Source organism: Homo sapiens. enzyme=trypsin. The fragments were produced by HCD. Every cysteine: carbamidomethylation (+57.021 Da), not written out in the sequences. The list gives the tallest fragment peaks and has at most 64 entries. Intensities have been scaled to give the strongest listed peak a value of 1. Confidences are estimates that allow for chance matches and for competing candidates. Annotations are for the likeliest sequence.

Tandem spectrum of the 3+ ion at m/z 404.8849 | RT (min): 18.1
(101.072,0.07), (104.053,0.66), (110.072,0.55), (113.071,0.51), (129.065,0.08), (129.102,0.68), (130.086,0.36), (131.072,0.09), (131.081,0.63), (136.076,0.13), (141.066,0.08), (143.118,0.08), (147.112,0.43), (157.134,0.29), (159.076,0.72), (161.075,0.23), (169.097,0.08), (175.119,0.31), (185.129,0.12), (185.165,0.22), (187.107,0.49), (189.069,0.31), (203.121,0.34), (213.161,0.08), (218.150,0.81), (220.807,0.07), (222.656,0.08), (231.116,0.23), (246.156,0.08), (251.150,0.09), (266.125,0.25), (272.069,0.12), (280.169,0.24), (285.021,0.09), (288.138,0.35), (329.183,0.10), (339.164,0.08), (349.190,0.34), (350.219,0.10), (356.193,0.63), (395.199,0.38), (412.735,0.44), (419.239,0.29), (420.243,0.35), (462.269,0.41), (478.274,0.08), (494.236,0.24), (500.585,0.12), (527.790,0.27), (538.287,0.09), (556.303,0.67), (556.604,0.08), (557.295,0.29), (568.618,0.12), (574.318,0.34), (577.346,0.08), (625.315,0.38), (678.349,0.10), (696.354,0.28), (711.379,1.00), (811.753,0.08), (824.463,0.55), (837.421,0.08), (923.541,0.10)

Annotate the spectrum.
711.379 y_6 | 218.150 y_2 | 159.076 b_2 | 129.102 y_1-H2O | 556.303 y_10²⁺ | 104.053 immonium M | 131.081 a_2 | 356.193 y_6²⁺ | 824.463 y_7 | 110.072 immonium H | 412.735 y_7²⁺ | 147.112 y_1 | 462.269 y_8²⁺ | 130.086 y_1-NH3 | 288.138 GMV internal | 203.121 MV-CO internal | 574.318 y_5 | 189.069 GM internal | 557.295 y_5-NH3 | 527.790 y_9²⁺ | 266.125 HQ internal | 494.236 HQVE internal | 231.116 MV internal | 161.075 GM-CO internal | 185.165 VI-CO internal | 350.219 VIH internal | 329.183 y_3-H2O | 251.150 IH internal | 141.066 b_2-H2O | 213.161 VI internal | 478.274 VIHQ internal | 101.072 immonium Q

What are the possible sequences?
TGMVIHQVEAK (very high)

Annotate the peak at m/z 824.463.
That's y_7 at m/z 824.463, in other words the last 7 residues (IHQVEAK), charge 1+.

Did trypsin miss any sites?
It has none.

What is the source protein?
Spindlin-1 (SPIN1, Q9Y657), residues 229 to 239; the same sequence is also encoded elsewhere (other genes: 1).

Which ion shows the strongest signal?
m/z 711.379: y_6, the last 6 residues (HQVEAK), charge 1+.